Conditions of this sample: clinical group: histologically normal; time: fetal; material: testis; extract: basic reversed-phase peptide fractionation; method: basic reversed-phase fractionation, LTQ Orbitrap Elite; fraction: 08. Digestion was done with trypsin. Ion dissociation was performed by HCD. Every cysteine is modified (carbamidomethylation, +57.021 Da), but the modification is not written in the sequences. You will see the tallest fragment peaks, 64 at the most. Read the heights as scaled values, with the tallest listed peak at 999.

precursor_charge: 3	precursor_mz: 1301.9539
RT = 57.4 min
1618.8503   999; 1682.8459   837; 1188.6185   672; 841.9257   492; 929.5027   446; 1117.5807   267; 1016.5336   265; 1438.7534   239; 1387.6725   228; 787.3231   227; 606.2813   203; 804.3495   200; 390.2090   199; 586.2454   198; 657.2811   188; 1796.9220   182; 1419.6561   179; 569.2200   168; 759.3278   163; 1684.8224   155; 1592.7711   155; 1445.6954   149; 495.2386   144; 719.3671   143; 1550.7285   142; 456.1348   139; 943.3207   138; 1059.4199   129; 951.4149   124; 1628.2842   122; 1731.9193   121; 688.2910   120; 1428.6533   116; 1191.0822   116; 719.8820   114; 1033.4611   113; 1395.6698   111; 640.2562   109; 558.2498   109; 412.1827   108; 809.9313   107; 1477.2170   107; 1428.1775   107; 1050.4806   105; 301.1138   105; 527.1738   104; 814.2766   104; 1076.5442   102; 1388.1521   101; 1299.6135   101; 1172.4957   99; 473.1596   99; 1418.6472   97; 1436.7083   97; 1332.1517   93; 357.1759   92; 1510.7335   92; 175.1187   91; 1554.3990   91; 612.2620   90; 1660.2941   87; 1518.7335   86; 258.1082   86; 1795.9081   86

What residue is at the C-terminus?
Arginine [R].

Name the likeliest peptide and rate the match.
1) LGDNGEAFFVQETDNDQEVIPM[Oxidation]HLATSPILSEGASR (0.99)

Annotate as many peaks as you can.
y16-CH4SO (1618.8503), y16 (1682.8459), y12 (1188.6185), y16++ (841.9257), y9 (929.5027), y11 (1117.5807), y10 (1016.5336), y14 (1438.7534), b8-NH3 (787.3231), y6 (606.2813), b8 (804.3495), y4 (390.2090), b6 (586.2454), b7 (657.2811), y17 13C (1796.9220), b6-NH3 (569.2200), int IPM[Oxidation]H (495.2386), y7 (719.3671), y28++ (1550.7285), b9 (951.4149), y22++ (1191.0822), y14++ (719.8820), b10-NH3 (1033.4611), b7-NH3 (640.2562), a6 (558.2498), y16-CH4SO++ (809.9313), y27++ (1477.2170), b10 (1050.4806), int NGE (301.1138), y20++ (1076.5442), int DNDQ (473.1596), int VQE (357.1759), y1 (175.1187), y28-CH4SO++ (1518.7335), int QE (258.1082), y17 (1795.9081)

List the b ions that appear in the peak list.
b6, b7, b8, b9 and b10.

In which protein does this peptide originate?
Phosphatidate phosphatase LPIN1 (LPIN1, Q14693), residues 80 to 115.